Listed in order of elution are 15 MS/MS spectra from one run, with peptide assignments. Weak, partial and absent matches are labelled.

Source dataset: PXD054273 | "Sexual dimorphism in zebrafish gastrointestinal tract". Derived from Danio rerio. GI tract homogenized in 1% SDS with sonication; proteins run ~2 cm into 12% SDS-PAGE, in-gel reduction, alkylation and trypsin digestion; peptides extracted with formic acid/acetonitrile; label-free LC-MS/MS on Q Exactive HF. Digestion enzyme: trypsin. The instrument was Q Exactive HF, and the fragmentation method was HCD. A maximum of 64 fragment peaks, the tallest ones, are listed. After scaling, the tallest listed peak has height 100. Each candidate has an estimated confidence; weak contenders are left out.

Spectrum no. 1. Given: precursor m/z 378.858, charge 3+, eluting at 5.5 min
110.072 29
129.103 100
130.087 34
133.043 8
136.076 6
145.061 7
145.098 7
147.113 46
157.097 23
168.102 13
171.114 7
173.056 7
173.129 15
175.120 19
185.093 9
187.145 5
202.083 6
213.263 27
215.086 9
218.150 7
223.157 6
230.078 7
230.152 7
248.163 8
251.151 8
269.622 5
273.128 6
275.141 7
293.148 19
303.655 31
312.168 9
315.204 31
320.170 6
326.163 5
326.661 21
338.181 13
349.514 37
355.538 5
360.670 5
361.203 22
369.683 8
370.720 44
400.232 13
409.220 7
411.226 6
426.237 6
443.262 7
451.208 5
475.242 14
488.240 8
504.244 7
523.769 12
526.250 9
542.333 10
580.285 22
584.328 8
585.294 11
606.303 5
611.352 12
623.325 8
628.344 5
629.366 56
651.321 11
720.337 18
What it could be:
#1 SPTKGHDYTK selected as M+1 (0.99)
Modified residues: none
Molecular formula: C49H76N14O17
Calculated monoisotopic mass: 1132.5513 Da
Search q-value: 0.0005
Measured neutral mass: 1133.552 Da (M+1 peak)
Peak labels: 129.103 is y1-H2O+; 147.113 is y1+; 349.514 is y9+++; 130.087 is y1-NH3+; 110.072 is imm(H); 157.097 is a2+; 720.337 is y6+; 475.242 is y8++; 523.769 is y9++; 526.250 is y4+; 185.093 is b2+; 248.163 is y2+; 230.152 is y2-H2O+; 136.076 is imm(Y); 411.226 is y3+; 360.670 is y6++

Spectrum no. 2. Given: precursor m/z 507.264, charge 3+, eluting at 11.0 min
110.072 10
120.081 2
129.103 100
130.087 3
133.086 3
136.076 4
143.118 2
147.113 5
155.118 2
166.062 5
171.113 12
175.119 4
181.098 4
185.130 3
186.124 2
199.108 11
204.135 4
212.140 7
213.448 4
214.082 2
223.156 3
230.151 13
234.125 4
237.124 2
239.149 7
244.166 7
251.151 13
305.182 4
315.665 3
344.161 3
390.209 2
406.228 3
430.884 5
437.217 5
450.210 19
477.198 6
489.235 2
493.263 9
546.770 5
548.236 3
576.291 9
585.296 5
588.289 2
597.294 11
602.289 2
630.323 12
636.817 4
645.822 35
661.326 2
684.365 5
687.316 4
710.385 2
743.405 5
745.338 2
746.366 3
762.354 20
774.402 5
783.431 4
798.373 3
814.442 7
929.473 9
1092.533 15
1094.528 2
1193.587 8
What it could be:
#1 TKPTYDALHSTTGK (0.99)
Modified residues: none
Molecular formula: C66H106N18O23
Calculated monoisotopic mass: 1518.7678 Da
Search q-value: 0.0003
Measured neutral mass: 1518.770 Da
Peak labels: 129.103 is y1-H2O+; 645.822 is y12++; 1092.533 is y10+; 230.151 is b2+; 630.323 is y6+; 597.294 is y11++; 110.072 is imm(H); 929.473 is y9+; 493.263 is y5+; 1193.587 is y11+; 212.140 is b2-H2O+; 814.442 is y8+; 477.198 is int. PTYD; 430.884 is y12+++; 437.217 is b8-NH3++; 147.113 is y1+; 546.770 is y10++; 743.405 is y7+; 136.076 is imm(Y); 204.135 is y2+; 636.817 is y12-H2O++; 305.182 is y3+; 548.236 is int. PTYDA; 406.228 is y4+; 130.087 is y1-NH3+; 315.665 is y6++; 186.124 is y2-H2O+; 588.289 is y11-H2O++

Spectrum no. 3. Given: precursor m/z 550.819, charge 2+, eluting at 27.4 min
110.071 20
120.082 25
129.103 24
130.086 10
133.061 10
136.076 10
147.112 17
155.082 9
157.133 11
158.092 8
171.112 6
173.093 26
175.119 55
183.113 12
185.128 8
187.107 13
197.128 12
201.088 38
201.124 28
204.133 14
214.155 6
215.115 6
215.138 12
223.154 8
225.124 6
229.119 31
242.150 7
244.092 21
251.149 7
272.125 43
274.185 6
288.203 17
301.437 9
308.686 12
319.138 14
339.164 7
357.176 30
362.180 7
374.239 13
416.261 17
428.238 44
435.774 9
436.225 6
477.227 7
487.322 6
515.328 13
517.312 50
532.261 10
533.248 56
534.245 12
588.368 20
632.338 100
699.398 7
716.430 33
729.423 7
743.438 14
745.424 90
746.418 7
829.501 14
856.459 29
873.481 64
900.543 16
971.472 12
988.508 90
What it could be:
#1 AEAIQTIAVGK (0.99)
Modified residues: none
Molecular formula: C48H85N13O16
Calculated monoisotopic mass: 1099.6237 Da
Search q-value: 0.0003
Measured neutral mass: 1099.623 Da
Peak labels: 272.125 is b3+; 201.088 is b2+; 716.430 is y7+; 173.093 is a2+; 129.103 is y1-H2O+; 588.368 is y6+; 147.112 is y1+; 900.543 is y9+; 204.133 is y2+; 829.501 is y8+; 187.107 is y2-NH3+; 374.239 is y4+; 130.086 is y1-NH3+; 699.398 is y7-NH3+; 487.322 is y5+

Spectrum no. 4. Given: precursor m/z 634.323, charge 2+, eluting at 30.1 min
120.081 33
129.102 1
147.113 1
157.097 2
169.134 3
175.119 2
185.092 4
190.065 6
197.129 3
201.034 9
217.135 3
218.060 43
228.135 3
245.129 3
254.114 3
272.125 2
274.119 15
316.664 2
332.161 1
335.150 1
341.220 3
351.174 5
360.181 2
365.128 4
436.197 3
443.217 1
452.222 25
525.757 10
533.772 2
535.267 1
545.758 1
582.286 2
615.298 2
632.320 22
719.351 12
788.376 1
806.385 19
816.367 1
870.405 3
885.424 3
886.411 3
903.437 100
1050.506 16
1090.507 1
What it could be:
#1 VTPVFDTAM(ox)AAK selected as M+1 (0.25)
#2 anything else (0.75)
Measured neutral mass: 1266.631 Da (M+1 peak)
Peak labels: 120.081 is imm(F); 870.405 is y8+; 533.772 is y10++; 129.102 is y1-H2O+; 147.113 is y1+

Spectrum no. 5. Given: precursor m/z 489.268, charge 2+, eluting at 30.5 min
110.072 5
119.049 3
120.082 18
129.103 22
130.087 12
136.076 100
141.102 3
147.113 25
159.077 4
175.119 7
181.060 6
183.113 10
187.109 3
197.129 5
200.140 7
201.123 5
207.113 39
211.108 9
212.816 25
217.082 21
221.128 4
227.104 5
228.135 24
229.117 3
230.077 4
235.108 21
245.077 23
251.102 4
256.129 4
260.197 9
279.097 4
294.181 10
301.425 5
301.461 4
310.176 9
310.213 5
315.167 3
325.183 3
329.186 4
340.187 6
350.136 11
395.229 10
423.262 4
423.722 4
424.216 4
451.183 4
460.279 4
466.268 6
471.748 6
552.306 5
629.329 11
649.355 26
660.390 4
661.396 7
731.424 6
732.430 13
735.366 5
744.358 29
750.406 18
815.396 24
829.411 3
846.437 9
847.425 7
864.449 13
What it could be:
#1 LNTPELYK (0.99)
Modified residues: none
Molecular formula: C45H72N10O14
Calculated monoisotopic mass: 976.5229 Da
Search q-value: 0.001
Measured neutral mass: 976.521 Da
Peak labels: 136.076 is imm(Y); 649.355 is y5+; 147.113 is y1+; 228.135 is b2+; 129.103 is y1-H2O+; 750.406 is y6+; 864.449 is y7+; 130.087 is y1-NH3+; 211.108 is b2-NH3+; 310.176 is y2+; 846.437 is y7-H2O+; 847.425 is y7-NH3+; 200.140 is a2+; 340.187 is int. PEL; 552.306 is y4+; 424.216 is y7-NH3++; 329.186 is b3+; 423.722 is y7-H2O++; 423.262 is y3+; 325.183 is y5++

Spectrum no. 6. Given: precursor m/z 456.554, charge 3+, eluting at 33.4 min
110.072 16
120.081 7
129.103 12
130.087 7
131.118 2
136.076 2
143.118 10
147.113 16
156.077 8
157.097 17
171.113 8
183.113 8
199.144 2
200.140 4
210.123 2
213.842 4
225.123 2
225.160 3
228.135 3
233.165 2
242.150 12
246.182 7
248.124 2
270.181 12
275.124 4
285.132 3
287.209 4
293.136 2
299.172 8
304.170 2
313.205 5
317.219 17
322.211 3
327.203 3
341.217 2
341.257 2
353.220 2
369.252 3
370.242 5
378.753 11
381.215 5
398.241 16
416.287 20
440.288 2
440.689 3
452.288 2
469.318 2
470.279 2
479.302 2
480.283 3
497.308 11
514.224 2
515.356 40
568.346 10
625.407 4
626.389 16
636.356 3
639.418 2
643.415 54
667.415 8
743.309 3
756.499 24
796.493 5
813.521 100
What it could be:
#1 QVLFHFTSDHH (0.75)
#2 anything else (0.25)
Measured neutral mass: 1366.640 Da
Peak labels: 110.072 is imm(H); 156.077 is y1+; 120.081 is imm(F); 275.124 is y2-H2O+; 200.140 is a2+; 228.135 is b2+; 743.309 is y6+; 440.689 is y7++; 341.217 is b3+; 470.279 is b4-H2O+; 514.224 is y8++; 304.170 is b5-H2O++; 293.136 is y2+; 210.123 is b2-H2O+

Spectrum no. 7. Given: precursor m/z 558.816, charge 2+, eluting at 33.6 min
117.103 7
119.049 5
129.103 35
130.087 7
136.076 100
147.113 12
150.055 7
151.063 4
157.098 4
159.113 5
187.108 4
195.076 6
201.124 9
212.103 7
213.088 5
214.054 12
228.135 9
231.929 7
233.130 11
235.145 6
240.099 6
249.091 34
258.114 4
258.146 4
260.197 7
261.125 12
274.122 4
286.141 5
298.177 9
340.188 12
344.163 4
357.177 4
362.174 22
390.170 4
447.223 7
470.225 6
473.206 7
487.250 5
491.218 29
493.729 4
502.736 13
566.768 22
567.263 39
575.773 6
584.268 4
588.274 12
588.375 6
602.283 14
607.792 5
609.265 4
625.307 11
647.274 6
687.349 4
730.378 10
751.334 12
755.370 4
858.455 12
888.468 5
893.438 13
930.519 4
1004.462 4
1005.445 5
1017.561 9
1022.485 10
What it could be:
#1 VSDNLTVQLK (0.40)
#2 anything else (0.60)
Measured neutral mass: 1115.617 Da
Peak labels: 129.103 is y1-H2O+; 147.113 is y1+; 1017.561 is y9+; 130.087 is y1-NH3+; 260.197 is y2+; 588.375 is y5+; 159.113 is a2+; 930.519 is y8+; 187.108 is b2+

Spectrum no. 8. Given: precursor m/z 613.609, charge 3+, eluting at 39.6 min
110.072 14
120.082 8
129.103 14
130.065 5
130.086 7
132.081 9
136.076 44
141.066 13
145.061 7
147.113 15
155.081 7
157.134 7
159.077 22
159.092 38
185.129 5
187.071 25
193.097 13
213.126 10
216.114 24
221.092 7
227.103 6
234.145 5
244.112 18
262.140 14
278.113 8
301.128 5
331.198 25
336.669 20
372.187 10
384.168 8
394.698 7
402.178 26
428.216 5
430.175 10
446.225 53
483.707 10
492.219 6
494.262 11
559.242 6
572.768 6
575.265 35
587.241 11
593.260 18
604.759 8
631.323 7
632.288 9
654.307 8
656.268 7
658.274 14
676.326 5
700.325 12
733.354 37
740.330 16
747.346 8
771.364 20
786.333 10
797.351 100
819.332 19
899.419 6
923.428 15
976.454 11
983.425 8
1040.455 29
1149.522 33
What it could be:
#1 SGSNWYH(cam)TC(cam)GGSLIDK (0.35)
#2 anything else (0.65)
Measured neutral mass: 1837.805 Da
Peak labels: 136.076 is imm(Y); 159.092 is imm(W); 147.113 is y1+; 110.072 is imm(H); 129.103 is y1-H2O+; 262.140 is y2+; 654.307 is y11++; 747.346 is y12++; 130.086 is y1-NH3+; 145.061 is b2+

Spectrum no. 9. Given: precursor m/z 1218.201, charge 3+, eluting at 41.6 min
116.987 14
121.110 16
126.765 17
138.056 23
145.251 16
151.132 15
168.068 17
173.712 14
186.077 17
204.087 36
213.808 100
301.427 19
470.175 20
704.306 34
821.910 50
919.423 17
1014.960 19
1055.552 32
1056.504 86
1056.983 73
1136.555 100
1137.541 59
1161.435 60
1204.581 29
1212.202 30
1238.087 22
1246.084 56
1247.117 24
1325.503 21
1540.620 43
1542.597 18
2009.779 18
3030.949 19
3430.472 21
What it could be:
#1 EDEDATC(cam)KPDPGPQPPC(cam)DPVLEGEVSKPENC(cam)GK selected as M+1 (0.60)
#2 anything else (0.40)
Measured neutral mass: 3651.581 Da (M+1 peak)
Peak labels: 1056.504 is y19++; 1161.435 is b10+; 1246.084 is y23++; 821.910 is y15++; 1540.620 is b14+; 704.306 is y6+; 1212.202 is parent-NH3+++; 1204.581 is y11+; 3430.472 is b31-H2O+; 2009.779 is b18+; 919.423 is y8+

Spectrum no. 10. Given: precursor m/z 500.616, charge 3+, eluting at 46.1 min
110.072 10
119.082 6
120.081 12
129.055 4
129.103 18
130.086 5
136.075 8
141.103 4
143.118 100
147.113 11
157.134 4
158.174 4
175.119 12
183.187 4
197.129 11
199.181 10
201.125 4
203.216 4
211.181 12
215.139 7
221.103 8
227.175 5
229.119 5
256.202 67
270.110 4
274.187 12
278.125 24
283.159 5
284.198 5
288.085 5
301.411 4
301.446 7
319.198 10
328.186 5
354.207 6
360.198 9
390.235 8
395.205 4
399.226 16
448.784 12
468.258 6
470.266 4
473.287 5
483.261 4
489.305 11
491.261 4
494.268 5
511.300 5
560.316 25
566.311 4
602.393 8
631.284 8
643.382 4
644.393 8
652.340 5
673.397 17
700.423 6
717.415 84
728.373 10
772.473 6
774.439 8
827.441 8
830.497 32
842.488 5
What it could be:
#1 NKPGAPYVLSLANR (0.90)
Modified residues: none
Molecular formula: C67H110N20O19
Calculated monoisotopic mass: 1498.8256 Da
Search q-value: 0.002
Measured neutral mass: 1498.826 Da
Peak labels: 560.316 is y5+; 673.397 is y6+; 175.119 is y1+; 728.373 is b7+; 360.198 is y3+; 827.441 is b8+; 136.075 is imm(Y); 772.473 is y7+; 468.258 is b5+; 473.287 is y4+; 283.159 is b6++

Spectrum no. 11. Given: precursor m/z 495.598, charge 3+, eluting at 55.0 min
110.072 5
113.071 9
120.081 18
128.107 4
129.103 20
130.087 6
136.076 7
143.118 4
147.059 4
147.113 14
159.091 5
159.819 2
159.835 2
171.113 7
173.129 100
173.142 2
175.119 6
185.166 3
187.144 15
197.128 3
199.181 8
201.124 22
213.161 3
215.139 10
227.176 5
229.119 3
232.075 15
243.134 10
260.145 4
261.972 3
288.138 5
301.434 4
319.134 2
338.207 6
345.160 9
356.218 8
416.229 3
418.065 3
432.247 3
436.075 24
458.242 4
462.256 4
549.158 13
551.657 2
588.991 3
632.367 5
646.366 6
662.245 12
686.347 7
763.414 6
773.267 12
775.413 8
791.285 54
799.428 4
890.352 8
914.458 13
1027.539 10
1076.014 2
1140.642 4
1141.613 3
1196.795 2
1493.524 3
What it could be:
#1 (carb)-IGMLIDLSHVSEK (0.60)
#2 anything else (0.40)
Measured neutral mass: 1483.772 Da
Peak labels: 129.103 is a1+; 147.113 is y1+; 914.458 is y8+; 1027.539 is y9+; 345.160 is b3+; 686.347 is b6+; 130.087 is y1-NH3+; 110.072 is imm(H); 1140.642 is y10+; 458.242 is b4+; 799.428 is b7+; 462.256 is y4+

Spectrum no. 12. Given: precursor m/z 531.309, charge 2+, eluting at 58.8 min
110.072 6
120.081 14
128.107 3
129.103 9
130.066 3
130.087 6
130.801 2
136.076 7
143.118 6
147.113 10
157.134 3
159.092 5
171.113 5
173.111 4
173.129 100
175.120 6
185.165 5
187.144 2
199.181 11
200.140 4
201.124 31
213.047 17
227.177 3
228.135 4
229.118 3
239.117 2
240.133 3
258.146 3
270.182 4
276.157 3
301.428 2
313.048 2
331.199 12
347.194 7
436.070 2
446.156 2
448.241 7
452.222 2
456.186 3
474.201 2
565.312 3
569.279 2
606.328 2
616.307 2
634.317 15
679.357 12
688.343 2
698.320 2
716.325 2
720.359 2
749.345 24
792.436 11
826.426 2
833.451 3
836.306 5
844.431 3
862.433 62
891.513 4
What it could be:
#1 GLVINLNYR (0.85)
#2 anything else (0.15)
Modified residues: none
Molecular formula: C48H80N14O13
Calculated monoisotopic mass: 1060.6029 Da
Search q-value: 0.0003
Measured neutral mass: 1060.603 Da
Peak labels: 679.357 is y5+; 792.436 is y6+; 136.076 is imm(Y); 143.118 is a2+; 175.120 is y1+; 171.113 is b2+; 270.182 is b3+; 891.513 is y7+; 565.312 is y4+; 452.222 is y3+

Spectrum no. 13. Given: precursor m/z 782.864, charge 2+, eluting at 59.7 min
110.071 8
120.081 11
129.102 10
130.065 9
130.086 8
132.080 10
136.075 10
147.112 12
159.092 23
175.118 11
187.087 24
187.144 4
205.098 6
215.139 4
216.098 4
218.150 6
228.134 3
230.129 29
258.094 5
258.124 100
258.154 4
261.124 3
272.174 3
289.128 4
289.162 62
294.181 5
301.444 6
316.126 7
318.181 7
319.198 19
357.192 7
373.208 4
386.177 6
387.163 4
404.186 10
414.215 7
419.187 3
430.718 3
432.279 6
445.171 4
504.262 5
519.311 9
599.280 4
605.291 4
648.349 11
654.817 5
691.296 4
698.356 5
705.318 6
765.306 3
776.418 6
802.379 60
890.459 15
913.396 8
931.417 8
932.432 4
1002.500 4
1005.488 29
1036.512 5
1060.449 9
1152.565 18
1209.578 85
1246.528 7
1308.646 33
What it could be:
#1 FGIWEEPPTC(cam)EAK selected as M+1 (0.99)
Modified residues: carbamidomethylation on C10
Molecular formula: C71H102N16O22S
Calculated monoisotopic mass: 1562.7075 Da
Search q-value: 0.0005
Measured neutral mass: 1563.713 Da (M+1 peak)
Peak labels: 802.379 is y7+; 187.087 is b2-H2O+; 159.092 is imm(W); 147.112 is y1+; 120.081 is imm(F); 129.102 is y1-H2O+; 1060.449 is y9+; 913.396 is y8-H2O+; 931.417 is y8+; 130.086 is y1-NH3+; 1246.528 is y10+; 318.181 is b3+; 357.192 is int. GIW; 205.098 is b2+; 218.150 is y2+; 705.318 is y6+; 504.262 is b4+; 445.171 is int. WEE

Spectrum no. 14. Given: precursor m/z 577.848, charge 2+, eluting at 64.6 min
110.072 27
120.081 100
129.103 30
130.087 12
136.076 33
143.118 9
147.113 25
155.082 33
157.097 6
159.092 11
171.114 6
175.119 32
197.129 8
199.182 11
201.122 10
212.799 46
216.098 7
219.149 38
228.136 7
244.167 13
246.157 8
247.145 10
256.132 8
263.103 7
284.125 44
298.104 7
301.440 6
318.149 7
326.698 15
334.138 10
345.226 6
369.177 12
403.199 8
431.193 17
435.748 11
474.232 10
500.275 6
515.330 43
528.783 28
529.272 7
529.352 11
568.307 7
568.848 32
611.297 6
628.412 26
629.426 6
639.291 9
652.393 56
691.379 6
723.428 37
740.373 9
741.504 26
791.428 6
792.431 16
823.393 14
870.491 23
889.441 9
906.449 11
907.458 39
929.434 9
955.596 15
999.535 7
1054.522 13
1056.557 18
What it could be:
#1 QADVIVLLGAR (0.80)
#2 anything else (0.20)
Measured neutral mass: 1153.681 Da
Peak labels: 175.119 is y1+; 568.848 is parent-H2O++; 628.412 is y6+; 741.504 is y7+; 955.596 is y9+; 529.352 is y5+; 246.157 is y2+; 298.104 is b3-NH3+

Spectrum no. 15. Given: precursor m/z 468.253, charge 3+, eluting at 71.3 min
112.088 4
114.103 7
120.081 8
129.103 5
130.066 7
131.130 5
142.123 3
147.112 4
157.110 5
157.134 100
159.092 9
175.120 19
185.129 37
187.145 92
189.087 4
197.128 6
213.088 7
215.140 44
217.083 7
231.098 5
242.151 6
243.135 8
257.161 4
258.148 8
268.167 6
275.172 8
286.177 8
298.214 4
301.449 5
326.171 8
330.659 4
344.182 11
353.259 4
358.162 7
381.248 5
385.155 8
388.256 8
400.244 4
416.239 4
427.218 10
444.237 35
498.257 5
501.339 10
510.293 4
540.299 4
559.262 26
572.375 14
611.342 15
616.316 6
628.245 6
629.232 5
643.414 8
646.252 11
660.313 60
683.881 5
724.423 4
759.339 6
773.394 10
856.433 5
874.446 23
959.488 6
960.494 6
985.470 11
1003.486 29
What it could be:
#1 QC(cam)LEDLAALIQK selected as M+1 (0.90)
Modified residues: carbamidomethylation on C2
Molecular formula: C60H104N16O20S
Calculated monoisotopic mass: 1400.7334 Da
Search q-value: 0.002
Measured neutral mass: 1401.737 Da (M+1 peak)
Peak labels: 572.375 is y5+; 646.252 is b5+; 501.339 is y4+; 258.148 is y2-NH3+; 643.414 is y6+; 388.256 is y3+; 385.155 is b3-NH3+; 275.172 is y2+; 628.245 is b5-H2O+; 759.339 is b6+; 129.103 is y1-H2O+; 257.161 is y2-H2O+; 147.112 is y1+